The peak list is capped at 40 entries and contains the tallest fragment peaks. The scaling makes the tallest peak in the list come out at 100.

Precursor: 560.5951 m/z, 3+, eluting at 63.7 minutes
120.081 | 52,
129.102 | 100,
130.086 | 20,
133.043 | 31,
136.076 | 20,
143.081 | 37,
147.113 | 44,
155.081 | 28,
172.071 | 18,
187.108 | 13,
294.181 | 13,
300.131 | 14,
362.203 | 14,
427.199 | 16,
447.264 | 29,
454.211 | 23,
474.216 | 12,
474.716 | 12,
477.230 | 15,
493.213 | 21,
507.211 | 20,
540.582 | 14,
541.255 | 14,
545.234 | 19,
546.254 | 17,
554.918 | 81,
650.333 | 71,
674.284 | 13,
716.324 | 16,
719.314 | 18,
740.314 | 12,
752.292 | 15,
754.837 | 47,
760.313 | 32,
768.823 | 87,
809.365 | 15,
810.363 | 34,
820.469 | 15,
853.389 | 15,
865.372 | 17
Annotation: 120.081 imm(F) | 129.102 y1-H2O | 130.086 y1-NH3 | 133.043 imm(C(cam)) | 147.113 y1 | 294.181 y2 | 427.199 b7-NH3++ | 454.211 y3 | 474.216 y7++ | 474.716 y7++ isotope | 507.211 b8-NH3++ | 554.918 precursor-NH3+++ | 650.333 y5 | 716.324 b6-NH3 | 719.314 y11++ | 754.837 y12++ | 810.363 y6 | 853.389 b7-NH3
Leading candidate: (+43.01)-KADEVFHC(+57.02)PVC(+57.02)FK
Match confidence: firm
Elemental formula: C74H110N20O21S2
Precursor error: +2.3 ppm
Share of listed intensity explained: 57%
Observed mass: 1678.763 Da
Order not shown by the fragments: D3-F6, P9-V10

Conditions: Sample species: Homo sapiens. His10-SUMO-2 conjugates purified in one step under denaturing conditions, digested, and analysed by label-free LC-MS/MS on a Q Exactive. Sample conditions: strain: U2OS; treatment: hydroxyurea; time: 24 h; extract: His10-SUMO-2 conjugate purification (denaturing). Proteins were subjected to digestion with trypsin. Note that fragmentation was by HCD.